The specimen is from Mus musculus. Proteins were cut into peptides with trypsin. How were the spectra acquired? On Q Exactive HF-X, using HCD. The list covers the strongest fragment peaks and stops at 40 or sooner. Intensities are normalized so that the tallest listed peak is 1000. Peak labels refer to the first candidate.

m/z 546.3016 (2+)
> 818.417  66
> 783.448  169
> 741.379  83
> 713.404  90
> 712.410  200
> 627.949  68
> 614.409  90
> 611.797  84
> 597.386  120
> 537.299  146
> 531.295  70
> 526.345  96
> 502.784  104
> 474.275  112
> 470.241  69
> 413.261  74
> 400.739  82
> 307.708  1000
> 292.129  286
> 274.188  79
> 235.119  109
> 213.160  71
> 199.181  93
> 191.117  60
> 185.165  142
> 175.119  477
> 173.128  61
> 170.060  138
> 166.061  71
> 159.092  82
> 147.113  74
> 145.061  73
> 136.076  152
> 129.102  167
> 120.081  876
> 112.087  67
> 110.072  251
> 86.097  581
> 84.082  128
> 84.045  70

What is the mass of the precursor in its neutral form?
Applying (m/z − 1.00728) × 2 yields 1090.589 Da.

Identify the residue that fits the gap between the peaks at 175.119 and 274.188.
The spacing comes out at 99.069. That corresponds to valine (V), residue mass 99.068.

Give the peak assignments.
{"y1 +R": 175.119, "y2 +V": 274.188, "y5 +ALR": 614.409, "y5²⁺": 307.708, "y7²⁺ +AD": 400.739, "y8²⁺ +F": 474.275, "y9²⁺ +G": 502.784, "b2 +SG": 145.061, "b3 +F": 292.129, "b8": 818.417, "y3-NH3": 413.261, "y4-NH3": 526.345, "y5-NH3": 597.386, "y6-NH3": 712.410, "y7-NH3": 783.448, "parent-H2O²⁺": 537.299, "imm(L/I)": 86.097, "imm(R-NH3)": 112.087, "imm(F)": 120.081}

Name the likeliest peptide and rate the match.
SGFADALRVR
Conf.: 99%

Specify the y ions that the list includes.
y1, y2, y5, y7, y8 and y9.

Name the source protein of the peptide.
A-kinase anchoring protein 17A (Akap17a, A0AAA9WW07), residues 106 to 115.